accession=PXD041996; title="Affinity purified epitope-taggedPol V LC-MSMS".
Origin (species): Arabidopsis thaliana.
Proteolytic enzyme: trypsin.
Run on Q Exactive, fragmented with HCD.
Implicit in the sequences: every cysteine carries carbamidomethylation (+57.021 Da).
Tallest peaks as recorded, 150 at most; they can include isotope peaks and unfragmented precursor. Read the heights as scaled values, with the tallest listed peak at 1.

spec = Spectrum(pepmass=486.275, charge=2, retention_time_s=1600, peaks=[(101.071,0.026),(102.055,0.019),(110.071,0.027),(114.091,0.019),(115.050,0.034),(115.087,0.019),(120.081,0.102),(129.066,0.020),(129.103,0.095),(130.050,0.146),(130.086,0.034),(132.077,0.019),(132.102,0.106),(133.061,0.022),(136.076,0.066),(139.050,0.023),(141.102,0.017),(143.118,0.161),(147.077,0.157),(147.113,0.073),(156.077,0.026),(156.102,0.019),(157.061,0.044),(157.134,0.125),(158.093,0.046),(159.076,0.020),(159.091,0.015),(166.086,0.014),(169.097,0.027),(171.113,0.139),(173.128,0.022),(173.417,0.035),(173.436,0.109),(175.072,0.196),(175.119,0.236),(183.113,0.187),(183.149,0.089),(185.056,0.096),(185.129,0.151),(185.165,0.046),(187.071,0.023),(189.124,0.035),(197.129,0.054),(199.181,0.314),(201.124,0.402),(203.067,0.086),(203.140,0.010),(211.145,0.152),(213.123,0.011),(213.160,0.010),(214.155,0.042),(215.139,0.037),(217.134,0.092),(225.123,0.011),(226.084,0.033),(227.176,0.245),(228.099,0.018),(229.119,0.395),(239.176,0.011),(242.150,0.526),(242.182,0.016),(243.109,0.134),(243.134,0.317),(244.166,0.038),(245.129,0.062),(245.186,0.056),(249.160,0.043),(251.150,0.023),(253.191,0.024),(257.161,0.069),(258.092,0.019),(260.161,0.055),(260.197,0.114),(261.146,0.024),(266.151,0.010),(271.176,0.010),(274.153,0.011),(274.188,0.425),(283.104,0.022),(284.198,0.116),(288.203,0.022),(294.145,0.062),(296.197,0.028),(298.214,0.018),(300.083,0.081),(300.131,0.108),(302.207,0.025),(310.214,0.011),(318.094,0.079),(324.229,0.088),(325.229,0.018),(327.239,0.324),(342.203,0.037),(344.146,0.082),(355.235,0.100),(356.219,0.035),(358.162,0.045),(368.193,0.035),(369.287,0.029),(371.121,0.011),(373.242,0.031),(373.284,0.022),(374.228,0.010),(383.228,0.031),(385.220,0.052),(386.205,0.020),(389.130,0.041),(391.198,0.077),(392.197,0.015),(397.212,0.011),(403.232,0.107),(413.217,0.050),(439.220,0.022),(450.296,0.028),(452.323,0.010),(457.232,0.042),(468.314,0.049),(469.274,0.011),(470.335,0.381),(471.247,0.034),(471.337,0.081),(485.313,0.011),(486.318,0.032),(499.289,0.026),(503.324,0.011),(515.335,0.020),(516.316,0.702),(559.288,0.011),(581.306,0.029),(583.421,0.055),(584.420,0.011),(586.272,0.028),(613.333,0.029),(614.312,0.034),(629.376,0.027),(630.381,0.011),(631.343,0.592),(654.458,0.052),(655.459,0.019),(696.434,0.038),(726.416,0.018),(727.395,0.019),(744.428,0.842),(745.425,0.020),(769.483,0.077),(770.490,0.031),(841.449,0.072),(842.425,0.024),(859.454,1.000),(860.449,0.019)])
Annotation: 129.103 y1-H2O | 130.086 y1-NH3 | 147.113 y1 | 175.072 a2 | 185.056 b2-H2O | 203.067 b2 | 260.197 y2 | 300.083 b3-H2O | 318.094 b3 | 371.121 b4-H2O | 373.284 y3 | 389.130 b4 | 452.323 y4-H2O | 470.335 y4 | 471.337 y4 M+1 | 583.421 y5 | 584.420 y5 M+1 | 654.458 y6 | 655.459 y6 M+1 | 769.483 y7 | 770.490 y7 M+1
Peptide: DSDAIPLLK
Certainty: 0.90
Calculated mass: 970.5335 Da
Cleavages seen: 7 of 8
Neutral mass: 970.535 Da
Residues the ladder does not order: D1-S2